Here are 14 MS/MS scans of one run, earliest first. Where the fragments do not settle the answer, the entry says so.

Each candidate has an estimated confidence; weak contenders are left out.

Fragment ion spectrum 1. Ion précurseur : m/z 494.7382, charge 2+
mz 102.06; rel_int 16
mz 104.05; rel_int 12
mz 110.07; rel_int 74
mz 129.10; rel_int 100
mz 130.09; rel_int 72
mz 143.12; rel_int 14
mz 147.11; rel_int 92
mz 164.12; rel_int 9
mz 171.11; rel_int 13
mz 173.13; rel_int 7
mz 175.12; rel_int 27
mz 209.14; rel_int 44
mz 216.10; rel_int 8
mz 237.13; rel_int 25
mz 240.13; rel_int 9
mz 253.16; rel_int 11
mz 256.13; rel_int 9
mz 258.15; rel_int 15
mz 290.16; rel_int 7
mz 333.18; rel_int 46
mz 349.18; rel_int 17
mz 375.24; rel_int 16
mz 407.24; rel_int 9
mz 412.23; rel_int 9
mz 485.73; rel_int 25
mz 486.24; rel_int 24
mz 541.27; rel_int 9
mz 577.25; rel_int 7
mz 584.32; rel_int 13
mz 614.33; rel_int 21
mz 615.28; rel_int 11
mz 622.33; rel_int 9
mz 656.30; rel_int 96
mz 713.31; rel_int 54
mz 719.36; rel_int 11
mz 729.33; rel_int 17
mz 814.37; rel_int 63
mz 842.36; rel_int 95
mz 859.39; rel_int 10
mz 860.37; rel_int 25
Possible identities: {"[Formyl]-NLREDGEK": "very likely"}
Mods: formylation on the N-terminus | Backbone bonds with an ion: 6 of 7
Assignments: 102.06 immonium E | 129.10 y(1)-H2O+ | 130.09 y(1)-NH3+ | 147.11 y(1)+ | 256.13 b(2)+ | 258.15 y(2)-H2O+ | 333.18 y(3)+ | 412.23 b(3)+ | 485.73 p-H2O++ | 541.27 b(4)+ | 577.25 y(5)+ | 656.30 b(5)+ | 713.31 b(6)+ | 814.37 a(7)+ | 842.36 b(7)+

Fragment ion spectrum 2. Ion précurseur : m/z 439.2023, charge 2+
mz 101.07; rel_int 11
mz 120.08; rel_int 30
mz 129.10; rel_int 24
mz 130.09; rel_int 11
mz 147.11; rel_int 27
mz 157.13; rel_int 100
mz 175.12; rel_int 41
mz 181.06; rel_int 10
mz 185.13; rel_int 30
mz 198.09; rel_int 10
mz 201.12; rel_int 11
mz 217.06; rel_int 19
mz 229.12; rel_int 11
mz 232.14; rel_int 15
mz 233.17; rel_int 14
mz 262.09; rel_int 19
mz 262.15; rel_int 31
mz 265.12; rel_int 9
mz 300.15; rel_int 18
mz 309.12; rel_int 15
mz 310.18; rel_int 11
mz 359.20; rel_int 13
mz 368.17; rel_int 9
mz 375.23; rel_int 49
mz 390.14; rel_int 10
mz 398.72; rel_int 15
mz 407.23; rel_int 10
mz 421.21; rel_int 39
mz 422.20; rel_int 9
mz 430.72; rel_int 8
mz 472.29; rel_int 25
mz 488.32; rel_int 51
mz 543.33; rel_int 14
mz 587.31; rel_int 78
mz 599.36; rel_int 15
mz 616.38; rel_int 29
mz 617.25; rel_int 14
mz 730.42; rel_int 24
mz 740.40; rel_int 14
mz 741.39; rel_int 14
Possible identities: {"LFPHC[Trioxidation]GR": "long shot"}
Assignments: 120.08 immonium F | 175.12 y(1)+ | 232.14 y(2)+ | 233.17 a(2)+ | 309.12 y(5)++ | 617.25 y(5)+

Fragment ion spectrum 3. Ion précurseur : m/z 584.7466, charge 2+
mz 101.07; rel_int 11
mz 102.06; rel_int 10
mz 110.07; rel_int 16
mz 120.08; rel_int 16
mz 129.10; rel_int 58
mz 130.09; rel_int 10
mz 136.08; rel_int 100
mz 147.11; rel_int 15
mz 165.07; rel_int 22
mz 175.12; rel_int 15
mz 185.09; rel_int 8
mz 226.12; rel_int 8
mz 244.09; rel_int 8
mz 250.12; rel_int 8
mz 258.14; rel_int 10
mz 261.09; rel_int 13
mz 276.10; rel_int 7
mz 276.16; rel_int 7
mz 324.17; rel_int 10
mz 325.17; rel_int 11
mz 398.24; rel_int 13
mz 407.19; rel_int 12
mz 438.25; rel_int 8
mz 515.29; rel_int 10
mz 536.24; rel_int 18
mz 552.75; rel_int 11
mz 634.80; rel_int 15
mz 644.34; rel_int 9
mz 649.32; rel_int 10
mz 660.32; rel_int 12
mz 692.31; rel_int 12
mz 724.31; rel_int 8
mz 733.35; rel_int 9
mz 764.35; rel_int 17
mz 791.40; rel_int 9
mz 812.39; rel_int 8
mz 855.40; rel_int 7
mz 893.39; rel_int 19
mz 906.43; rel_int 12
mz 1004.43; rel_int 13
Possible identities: {"M[Oxidation]QEDIEMT[Formyl]K": "very likely"}
Mods: oxidation on M1 and formylation on T8 | Backbone bonds with an ion: 7 of 8
Assignments: 101.07 immonium Q | 102.06 immonium E | 129.10 y(1)-H2O+ | 130.09 y(1)-NH3+ | 147.11 y(1)+ | 258.14 y(2)-H2O+ | 276.10 b(2)+ | 276.16 y(2)+ | 325.17 y(5)++ | 407.19 y(3)+ | 536.24 y(4)+ | 552.75 p-CH4SO++ | 649.32 y(5)+ | 764.35 y(6)+ | 893.39 y(7)+ | 1004.43 y(8)-NH3+

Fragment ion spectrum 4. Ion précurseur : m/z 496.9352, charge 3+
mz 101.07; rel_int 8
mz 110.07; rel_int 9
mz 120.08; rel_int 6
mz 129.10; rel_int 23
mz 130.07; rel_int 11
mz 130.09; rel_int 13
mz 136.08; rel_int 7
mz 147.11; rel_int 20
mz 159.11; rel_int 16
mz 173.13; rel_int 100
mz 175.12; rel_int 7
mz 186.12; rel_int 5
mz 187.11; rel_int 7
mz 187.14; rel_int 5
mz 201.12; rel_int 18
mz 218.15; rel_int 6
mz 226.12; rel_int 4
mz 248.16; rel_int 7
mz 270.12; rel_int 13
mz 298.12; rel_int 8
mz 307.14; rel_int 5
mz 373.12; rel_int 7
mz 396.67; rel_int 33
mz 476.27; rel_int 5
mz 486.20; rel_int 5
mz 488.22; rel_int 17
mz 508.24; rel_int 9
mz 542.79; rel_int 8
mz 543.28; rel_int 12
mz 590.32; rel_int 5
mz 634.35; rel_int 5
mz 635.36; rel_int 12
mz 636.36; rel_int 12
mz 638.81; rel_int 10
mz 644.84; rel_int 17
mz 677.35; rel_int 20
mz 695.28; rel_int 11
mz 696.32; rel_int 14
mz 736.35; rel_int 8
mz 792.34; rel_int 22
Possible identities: {"SIS[Formyl]VQQEKETIAK": "long shot"}
Assignments: 101.07 immonium Q | 129.10 y(1)-H2O+ | 130.09 y(1)-NH3+ | 147.11 y(1)+ | 173.13 a(2)+ | 201.12 b(2)+ | 218.15 y(2)+ | 543.28 b(5)+ | 644.84 y(11)++

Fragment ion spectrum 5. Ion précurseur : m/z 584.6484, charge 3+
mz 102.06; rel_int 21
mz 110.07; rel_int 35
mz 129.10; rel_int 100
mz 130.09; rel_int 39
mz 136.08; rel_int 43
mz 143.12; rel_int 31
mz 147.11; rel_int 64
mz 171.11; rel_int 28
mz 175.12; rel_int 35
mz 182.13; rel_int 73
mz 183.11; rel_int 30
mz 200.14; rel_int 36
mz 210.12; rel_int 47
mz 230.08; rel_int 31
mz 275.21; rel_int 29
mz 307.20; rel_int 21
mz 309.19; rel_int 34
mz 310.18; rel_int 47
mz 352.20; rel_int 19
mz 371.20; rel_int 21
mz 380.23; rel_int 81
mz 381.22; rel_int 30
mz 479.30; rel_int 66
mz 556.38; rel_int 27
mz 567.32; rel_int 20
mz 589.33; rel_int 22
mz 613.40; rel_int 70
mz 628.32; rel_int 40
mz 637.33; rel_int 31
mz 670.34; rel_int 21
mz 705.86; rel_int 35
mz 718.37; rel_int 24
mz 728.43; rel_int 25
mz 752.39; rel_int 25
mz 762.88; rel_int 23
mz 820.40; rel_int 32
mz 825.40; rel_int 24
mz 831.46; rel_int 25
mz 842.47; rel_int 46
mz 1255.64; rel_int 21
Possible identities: {"QVVAVTGDGT[Dehydrated]NDGPALKK": "long shot", "QVVAVTGD[Dehydrated]GTNDGPALKK": "long shot", "QVVAVT[Dehydrated]GDGTNDGPALKK": "long shot"}
Assignments (best match): 129.10 y(1)-H2O+ | 130.09 y(1)-NH3+ | 143.12 int VA-CO | 147.11 y(1)+ | 171.11 int VA | 200.14 a(2)+ | 210.12 b(2)-H2O+ | 230.08 int ND | 275.21 y(2)+ | 307.20 y(6)++ | 309.19 b(3)-H2O+ | 310.18 b(3)-NH3+ | 380.23 b(4)-H2O+ | 381.22 b(4)-NH3+ | 479.30 b(5)-H2O+ | 556.38 y(5)+ | 613.40 y(6)+ | 628.32 y(13)++ | 728.43 y(7)+ | 752.39 b(8)-H2O+ | 842.47 y(8)+ | 1255.64 y(13)+

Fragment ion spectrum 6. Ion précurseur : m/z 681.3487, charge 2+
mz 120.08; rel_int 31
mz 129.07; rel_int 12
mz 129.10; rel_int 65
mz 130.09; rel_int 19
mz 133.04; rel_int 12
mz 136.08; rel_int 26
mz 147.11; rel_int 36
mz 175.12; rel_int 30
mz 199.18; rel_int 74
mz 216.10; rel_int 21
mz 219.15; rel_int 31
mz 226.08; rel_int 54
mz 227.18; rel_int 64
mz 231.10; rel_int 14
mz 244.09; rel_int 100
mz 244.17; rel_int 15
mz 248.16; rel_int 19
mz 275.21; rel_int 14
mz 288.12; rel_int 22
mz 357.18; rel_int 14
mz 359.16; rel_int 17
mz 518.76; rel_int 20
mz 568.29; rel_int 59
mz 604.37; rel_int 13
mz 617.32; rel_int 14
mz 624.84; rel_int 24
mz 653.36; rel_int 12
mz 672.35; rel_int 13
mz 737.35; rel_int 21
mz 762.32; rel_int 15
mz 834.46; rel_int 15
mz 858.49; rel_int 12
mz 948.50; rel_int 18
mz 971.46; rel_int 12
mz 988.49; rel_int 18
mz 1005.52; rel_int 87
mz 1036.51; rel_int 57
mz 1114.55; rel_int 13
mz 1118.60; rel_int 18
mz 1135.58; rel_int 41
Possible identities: {"[Formyl]-SQIGNTESELKK": "very likely", "S[Formyl]QIGNTESELKK": "long shot"}
Mods: formylation on the N-terminus | Backbone bonds with an ion: 7 of 11 | Protein: Ganglioside-induced differentiation-associated protein 1 (Gdap1, O88741) | Taxon: Mus musculus
Assignments (best match): 129.10 y(1)-H2O+ | 130.09 y(1)-NH3+ | 147.11 y(1)+ | 216.10 a(2)+ | 226.08 b(2)-H2O+ | 244.09 b(2)+ | 275.21 y(2)+ | 357.18 b(3)+ | 604.37 y(5)+ | 834.46 y(7)+ | 948.50 y(8)+ | 988.49 y(9)-NH3+ | 1005.52 y(9)+ | 1118.60 y(10)+

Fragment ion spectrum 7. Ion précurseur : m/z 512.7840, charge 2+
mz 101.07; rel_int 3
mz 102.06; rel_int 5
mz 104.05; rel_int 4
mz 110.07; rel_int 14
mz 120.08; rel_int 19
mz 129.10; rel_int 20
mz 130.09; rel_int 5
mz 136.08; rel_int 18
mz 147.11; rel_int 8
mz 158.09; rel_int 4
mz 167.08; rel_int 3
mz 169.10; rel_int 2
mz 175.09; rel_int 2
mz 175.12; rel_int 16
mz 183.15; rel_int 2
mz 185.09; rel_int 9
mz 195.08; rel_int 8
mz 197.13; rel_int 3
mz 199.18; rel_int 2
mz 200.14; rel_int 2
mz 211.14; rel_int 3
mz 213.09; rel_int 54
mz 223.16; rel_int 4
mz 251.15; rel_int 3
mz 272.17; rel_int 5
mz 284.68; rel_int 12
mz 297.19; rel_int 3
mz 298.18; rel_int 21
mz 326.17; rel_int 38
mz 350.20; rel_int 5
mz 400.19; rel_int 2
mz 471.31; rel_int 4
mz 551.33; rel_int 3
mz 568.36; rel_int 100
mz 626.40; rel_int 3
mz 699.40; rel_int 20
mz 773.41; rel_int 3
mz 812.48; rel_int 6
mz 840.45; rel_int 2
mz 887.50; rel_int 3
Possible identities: {"[Formyl]-SPLMPAKPR": "very likely"}
Mods: formylation on the N-terminus | Backbone bonds with an ion: 6 of 8 | Protein: Myelin-associated oligodendrocyte basic protein (Mobp, Q9D2P8) | Taxon: Mus musculus
Assignments: 104.05 immonium M | 158.09 y(1)-NH3+ | 169.10 int PA | 175.12 y(1)+ | 183.15 int PL-CO | 185.09 a(2)+ | 195.08 b(2)-H2O+ | 200.14 int AK | 211.14 int PL | 213.09 b(2)+ | 272.17 y(2)+ | 284.68 y(5)++ | 297.19 int PAK | 298.18 a(3)+ | 326.17 b(3)+ | 350.20 y(6)++ | 471.31 y(4)+ | 551.33 y(5)-NH3+ | 568.36 y(5)+ | 699.40 y(6)+ | 812.48 y(7)+

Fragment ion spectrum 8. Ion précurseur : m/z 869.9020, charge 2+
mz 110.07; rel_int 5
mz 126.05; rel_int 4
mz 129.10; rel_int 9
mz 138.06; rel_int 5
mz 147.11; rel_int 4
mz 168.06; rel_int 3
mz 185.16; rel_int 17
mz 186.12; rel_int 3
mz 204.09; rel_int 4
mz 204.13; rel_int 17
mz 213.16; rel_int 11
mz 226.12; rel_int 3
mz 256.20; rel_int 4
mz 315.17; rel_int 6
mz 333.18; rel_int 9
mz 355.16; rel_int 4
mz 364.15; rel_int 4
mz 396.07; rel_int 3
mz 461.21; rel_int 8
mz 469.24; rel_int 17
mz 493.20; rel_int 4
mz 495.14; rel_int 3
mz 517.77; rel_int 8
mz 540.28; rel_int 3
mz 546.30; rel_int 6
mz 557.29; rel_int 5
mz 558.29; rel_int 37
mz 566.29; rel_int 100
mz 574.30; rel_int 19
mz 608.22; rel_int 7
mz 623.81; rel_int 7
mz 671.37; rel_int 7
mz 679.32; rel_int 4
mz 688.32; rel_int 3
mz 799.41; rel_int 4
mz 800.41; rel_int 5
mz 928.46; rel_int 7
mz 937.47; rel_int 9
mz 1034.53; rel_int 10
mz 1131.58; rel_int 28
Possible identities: {"LVC[Trioxidation]EDPPHELPQEGK": "very likely"}
Mods: trioxidation on C3 | Backbone bonds with an ion: 12 of 14
Assignments: 110.07 immonium H | 129.10 y(1)-H2O+ | 147.11 y(1)+ | 185.16 a(2)+ | 186.12 y(2)-H2O+ | 204.13 y(2)+ | 213.16 b(2)+ | 226.12 int PQ | 315.17 y(3)-H2O+ | 333.18 y(3)+ | 355.16 int PQE | 364.15 b(3)+ | 396.07 int C[Trioxidation]ED | 461.21 int PPHE | 469.24 y(8)++ | 493.20 b(4)+ | 495.14 int VC[Trioxidation]ED | 517.77 y(9)++ | 540.28 y(5)-H2O+ | 557.29 y(10)-H2O++ | 558.29 y(5)+ | 566.29 y(10)++ | 574.30 int PPHEL | 608.22 b(5)+ | 623.81 y(11)++ | 671.37 y(6)+ | 679.32 y(12)-H2O++ | 688.32 y(12)++ | 800.41 y(7)+ | 937.47 y(8)+ | 1034.53 y(9)+ | 1131.58 y(10)+

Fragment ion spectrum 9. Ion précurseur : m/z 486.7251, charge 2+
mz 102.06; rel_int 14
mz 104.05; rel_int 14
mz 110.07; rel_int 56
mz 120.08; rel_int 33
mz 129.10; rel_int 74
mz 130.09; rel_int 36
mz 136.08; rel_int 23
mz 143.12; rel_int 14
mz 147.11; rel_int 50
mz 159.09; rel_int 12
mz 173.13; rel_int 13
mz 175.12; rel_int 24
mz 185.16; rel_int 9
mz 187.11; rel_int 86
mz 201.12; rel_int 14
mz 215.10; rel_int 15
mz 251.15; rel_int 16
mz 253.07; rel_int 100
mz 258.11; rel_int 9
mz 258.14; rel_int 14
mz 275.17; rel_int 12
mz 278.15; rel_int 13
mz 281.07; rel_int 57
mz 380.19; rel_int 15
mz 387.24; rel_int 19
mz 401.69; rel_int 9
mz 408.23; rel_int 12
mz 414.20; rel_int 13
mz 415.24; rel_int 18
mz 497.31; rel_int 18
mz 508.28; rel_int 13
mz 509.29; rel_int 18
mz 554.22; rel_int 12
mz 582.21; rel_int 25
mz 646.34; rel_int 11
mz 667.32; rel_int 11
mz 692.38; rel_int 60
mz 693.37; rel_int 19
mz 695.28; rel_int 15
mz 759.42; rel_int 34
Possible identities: {"C[Pyro-carbamidomethyl]HPGFIMK": "likely"}
Assignments: 104.05 immonium M | 110.07 immonium H | 120.08 immonium F | 129.10 y(1)-H2O+ | 130.09 y(1)-NH3+ | 147.11 y(1)+ | 253.07 a(2)+ | 278.15 y(2)+ | 281.07 b(2)+ | 415.24 int PGFI | 554.22 a(5)+ | 582.21 b(5)+ | 692.38 y(6)+

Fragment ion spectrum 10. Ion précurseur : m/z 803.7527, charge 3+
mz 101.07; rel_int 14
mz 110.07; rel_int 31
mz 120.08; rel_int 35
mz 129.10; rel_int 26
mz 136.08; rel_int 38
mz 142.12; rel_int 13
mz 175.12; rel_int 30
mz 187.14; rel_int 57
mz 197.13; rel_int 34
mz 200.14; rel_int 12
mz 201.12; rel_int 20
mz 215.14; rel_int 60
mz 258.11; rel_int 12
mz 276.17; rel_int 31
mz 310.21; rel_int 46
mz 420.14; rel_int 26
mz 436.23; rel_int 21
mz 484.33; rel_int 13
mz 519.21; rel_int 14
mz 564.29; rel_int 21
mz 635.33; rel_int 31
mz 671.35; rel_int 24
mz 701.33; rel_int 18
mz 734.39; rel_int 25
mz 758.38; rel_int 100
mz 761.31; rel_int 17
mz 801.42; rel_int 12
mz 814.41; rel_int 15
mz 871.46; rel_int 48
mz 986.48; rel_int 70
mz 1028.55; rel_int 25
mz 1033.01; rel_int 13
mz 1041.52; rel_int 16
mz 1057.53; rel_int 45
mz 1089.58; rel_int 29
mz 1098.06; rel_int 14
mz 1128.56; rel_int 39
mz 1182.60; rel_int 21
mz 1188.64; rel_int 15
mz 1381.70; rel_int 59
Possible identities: {"LTLYDIAHTPGVAADLSH[Oxidation]IETR": "likely"}
Assignments: 110.07 immonium H | 136.08 immonium Y | 175.12 y(1)+ | 187.14 a(2)+ | 197.13 b(2)-H2O+ | 201.12 int LS | 215.14 b(2)+ | 258.11 int AAD | 276.17 y(2)+ | 310.21 b(3)-H2O+ | 436.23 y(7)++ | 671.35 y(5)+ | 758.38 y(6)+ | 801.42 y(15)-H2O++ | 871.46 y(7)+ | 986.48 y(8)+ | 1028.55 b(9)+ | 1033.01 y(19)-NH3++ | 1041.52 y(19)++ | 1057.53 y(9)+ | 1098.06 y(20)++ | 1128.56 y(10)+ | 1182.60 b(11)+ | 1381.70 y(13)+

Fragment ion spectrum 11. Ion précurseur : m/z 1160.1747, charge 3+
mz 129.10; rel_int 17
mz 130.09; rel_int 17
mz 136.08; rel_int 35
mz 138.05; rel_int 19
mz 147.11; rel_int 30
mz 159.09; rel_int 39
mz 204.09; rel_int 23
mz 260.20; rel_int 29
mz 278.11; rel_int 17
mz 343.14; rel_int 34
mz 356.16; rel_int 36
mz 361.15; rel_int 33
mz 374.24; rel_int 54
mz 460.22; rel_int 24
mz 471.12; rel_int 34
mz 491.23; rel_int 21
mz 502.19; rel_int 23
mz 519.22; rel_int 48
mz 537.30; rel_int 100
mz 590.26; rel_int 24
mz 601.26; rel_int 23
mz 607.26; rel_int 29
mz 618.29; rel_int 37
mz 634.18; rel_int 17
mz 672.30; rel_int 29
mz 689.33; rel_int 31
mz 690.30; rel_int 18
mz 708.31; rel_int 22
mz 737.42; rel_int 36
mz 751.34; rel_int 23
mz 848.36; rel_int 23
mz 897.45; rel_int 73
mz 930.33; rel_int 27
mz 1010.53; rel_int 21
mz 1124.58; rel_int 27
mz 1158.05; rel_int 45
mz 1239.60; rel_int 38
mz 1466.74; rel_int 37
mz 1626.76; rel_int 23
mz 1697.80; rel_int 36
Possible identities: {"SSWVM[Oxidation]TC[Trioxidation]AYAPSGNYVAC[Carbamidomethyl]GGLDNIC[Carbamidomethyl]SIYNLK": "very likely"}
Mods: oxidation on M5, trioxidation on C7, carbamidomethylation on C18 and carbamidomethylation on C25 | Backbone bonds with an ion: 18 of 30
Assignments: 129.10 y(1)-H2O+ | 130.09 y(1)-NH3+ | 136.08 immonium Y | 147.11 y(1)+ | 159.09 immonium W | 260.20 y(2)+ | 278.11 int NY | 343.14 b(3)-H2O+ | 356.16 int PSGN | 361.15 b(3)+ | 374.24 y(3)+ | 460.22 b(4)+ | 471.12 int M[Oxidation]TC[Trioxidation]A | 537.30 y(4)+ | 607.26 b(5)+ | 618.29 int PSGNYV | 708.31 b(6)+ | 737.42 y(6)+ | 897.45 y(7)+ | 930.33 b(8)+ | 1010.53 y(8)+ | 1124.58 y(9)+ | 1158.05 y(21)++ | 1239.60 y(10)+ | 1466.74 y(13)+ | 1626.76 y(14)+ | 1697.80 y(15)+

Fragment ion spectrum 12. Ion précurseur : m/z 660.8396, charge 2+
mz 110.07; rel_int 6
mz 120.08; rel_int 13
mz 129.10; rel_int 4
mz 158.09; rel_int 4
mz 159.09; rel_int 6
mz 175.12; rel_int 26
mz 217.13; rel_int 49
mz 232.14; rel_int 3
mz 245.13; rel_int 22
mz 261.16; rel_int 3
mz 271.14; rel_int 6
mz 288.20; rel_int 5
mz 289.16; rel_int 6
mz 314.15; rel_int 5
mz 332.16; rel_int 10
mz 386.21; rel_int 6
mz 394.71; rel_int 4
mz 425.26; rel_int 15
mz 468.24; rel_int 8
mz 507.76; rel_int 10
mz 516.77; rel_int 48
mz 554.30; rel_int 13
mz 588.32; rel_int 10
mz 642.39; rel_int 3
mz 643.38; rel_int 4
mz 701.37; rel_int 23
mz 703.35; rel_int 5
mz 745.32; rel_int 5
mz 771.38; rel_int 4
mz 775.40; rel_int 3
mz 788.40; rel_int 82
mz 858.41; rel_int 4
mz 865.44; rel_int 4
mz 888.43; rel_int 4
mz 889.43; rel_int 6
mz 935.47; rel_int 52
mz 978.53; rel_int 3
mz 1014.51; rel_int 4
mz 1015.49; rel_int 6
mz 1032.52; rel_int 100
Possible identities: {"[Formyl]-FLPFSFEHIR": "very likely"}
Mods: formylation on the N-terminus | Backbone bonds with an ion: 8 of 9 | Protein: V-type proton ATPase 116 kDa subunit a 1 (Atp6v0a1, Q9Z1G4) | Taxon: Mus musculus
Assignments: 110.07 immonium H | 120.08 immonium F | 158.09 y(1)-NH3+ | 175.12 y(1)+ | 217.13 int PF-CO | 245.13 int PF | 261.16 a(2)+ | 271.14 b(2)-H2O+ | 288.20 y(2)+ | 289.16 b(2)+ | 314.15 int PFS-H2O | 332.16 int PFS | 386.21 b(3)+ | 394.71 y(6)++ | 425.26 y(3)+ | 468.24 y(7)++ | 507.76 y(8)-H2O++ | 516.77 y(8)++ | 554.30 y(4)+ | 701.37 y(5)+ | 771.38 y(6)-NH3+ | 788.40 y(6)+ | 935.47 y(7)+ | 1014.51 y(8)-H2O+ | 1015.49 y(8)-NH3+ | 1032.52 y(8)+

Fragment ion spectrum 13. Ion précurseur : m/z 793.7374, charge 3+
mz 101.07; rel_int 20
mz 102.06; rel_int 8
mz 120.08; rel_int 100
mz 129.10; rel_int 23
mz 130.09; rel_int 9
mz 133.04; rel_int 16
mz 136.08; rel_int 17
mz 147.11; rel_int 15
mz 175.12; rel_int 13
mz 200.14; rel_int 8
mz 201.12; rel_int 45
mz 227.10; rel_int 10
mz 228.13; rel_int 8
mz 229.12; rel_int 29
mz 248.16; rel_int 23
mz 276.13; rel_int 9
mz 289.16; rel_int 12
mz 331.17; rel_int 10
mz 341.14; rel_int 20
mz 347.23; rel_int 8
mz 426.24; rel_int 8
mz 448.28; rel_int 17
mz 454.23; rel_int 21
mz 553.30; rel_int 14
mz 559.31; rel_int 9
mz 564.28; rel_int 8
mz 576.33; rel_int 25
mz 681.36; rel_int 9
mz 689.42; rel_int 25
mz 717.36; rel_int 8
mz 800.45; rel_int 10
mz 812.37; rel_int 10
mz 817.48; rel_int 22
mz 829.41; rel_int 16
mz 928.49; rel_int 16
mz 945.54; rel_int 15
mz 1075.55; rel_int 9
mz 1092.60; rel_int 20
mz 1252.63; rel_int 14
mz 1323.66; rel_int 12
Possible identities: {"N[Deamidated]LFPENLVQAC[Carbamidomethyl]FQQIQTVTK": "likely", "NLFPEN[Deamidated]LVQAC[Carbamidomethyl]FQQIQTVTK": "long shot"}
Protein: Excitatory amino acid transporter 2 (Slc1a2, P43006) | Taxon: Mus musculus
Assignments (best match): 101.07 immonium Q | 102.06 immonium E | 120.08 immonium F | 129.10 y(1)-H2O+ | 130.09 y(1)-NH3+ | 133.04 immonium C(cam) | 147.11 y(1)+ | 200.14 int NL-CO | 201.12 a(2)+ | 227.10 int PE | 228.13 int NL | 229.12 b(2)+ | 248.16 y(2)+ | 276.13 int FQ | 341.14 int PEN | 347.23 y(3)+ | 448.28 y(4)+ | 454.23 int PENL | 553.30 int PENLV | 559.31 y(5)-NH3+ | 576.33 y(5)+ | 681.36 int PENLVQ | 689.42 y(6)+ | 717.36 y(12)-H2O++ | 800.45 y(7)-NH3+ | 812.37 b(7)-NH3+ | 817.48 y(7)+ | 829.41 b(7)+ | 928.49 b(8)+ | 945.54 y(8)+ | 1092.60 y(9)+ | 1252.63 y(10)+ | 1323.66 y(11)+

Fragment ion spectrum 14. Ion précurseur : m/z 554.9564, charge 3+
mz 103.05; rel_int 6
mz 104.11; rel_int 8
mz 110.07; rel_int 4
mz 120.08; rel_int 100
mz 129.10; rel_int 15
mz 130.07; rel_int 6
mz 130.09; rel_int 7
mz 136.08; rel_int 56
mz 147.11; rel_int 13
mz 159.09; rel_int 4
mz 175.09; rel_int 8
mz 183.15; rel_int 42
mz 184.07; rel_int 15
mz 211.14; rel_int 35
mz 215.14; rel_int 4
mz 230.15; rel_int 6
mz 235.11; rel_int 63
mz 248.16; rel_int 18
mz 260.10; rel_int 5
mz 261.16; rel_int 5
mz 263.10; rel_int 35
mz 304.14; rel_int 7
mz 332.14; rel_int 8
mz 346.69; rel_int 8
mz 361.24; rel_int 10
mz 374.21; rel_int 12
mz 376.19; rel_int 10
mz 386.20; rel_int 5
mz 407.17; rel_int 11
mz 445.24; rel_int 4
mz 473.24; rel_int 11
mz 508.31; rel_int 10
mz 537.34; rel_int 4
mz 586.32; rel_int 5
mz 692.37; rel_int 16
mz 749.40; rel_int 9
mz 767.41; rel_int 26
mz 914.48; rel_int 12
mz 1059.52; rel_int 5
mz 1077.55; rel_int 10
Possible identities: {"DFLPLYFGW[Oxidation]FLTK": "likely"}
Assignments: 120.08 immonium F | 129.10 y(1)-H2O+ | 130.09 y(1)-NH3+ | 136.08 immonium Y | 147.11 y(1)+ | 159.09 immonium W | 183.15 int LP-CO | 211.14 int LP | 215.14 int LT | 230.15 y(2)-H2O+ | 235.11 a(2)+ | 248.16 y(2)+ | 260.10 int GW[Oxidation] | 261.16 int FL | 263.10 b(2)+ | 346.69 y(5)-H2O++ | 361.24 y(3)+ | 374.21 int PLY | 376.19 b(3)+ | 407.17 int FGW[Oxidation] | 473.24 b(4)+ | 508.31 y(4)+ | 586.32 b(5)+ | 692.37 y(5)-H2O+ | 767.41 y(6)+ | 914.48 y(7)+ | 1059.52 y(8)-H2O+ | 1077.55 y(8)+

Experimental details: Organism of origin: Mus musculus. Sample details: genotype: wild type; material: forebrain; extract: integral membrane fraction (carbonate-extracted); time: adult. The enzyme used for digestion was trypsin.